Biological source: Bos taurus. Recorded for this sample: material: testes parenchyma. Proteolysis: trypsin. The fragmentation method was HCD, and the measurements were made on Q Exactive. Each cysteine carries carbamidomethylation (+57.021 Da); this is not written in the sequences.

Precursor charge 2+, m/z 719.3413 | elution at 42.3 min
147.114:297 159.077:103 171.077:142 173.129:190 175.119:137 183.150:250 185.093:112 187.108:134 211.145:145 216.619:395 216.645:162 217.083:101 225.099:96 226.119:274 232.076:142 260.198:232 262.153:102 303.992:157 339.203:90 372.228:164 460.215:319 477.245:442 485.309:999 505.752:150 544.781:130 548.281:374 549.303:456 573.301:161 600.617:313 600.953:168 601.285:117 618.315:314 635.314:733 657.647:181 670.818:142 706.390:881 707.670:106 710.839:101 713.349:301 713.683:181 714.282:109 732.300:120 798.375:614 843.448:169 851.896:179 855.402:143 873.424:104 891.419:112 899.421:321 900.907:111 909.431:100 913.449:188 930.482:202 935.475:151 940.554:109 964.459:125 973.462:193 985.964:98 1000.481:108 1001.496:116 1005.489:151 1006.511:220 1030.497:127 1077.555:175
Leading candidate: SDFSASHPTFVSR, probability 99%
Modifications: none
Formula: C63H92N18O21
Matched intensity: 17%
Backbone bonds with an ion: 7 of 12
Observed mass: 1436.668 Da
Residues the ladder does not order: S1-D2, S4-A5, P8-V11
Fragment ions:
| m/z | ion |
|---|---|
| 175.119 | y1 |
| 262.153 | y2 |
| 544.781 | y10 2+ |
| 618.315 | y11 2+ |
| 706.390 | y6 |
| 710.839 | parent-NH3 2+ |
| 714.282 | b7-H2O |
| 732.300 | b7 |
| 843.448 | y7 |
| 913.449 | y8-NH3 |
| 930.482 | y8 |
Probable co-eluting peptide: ASESSKPWPDATTYSAGSASR [z=3] - b2 159.077, y5 477.245, y6 548.281, y7 635.314, y8 798.375, y9 899.421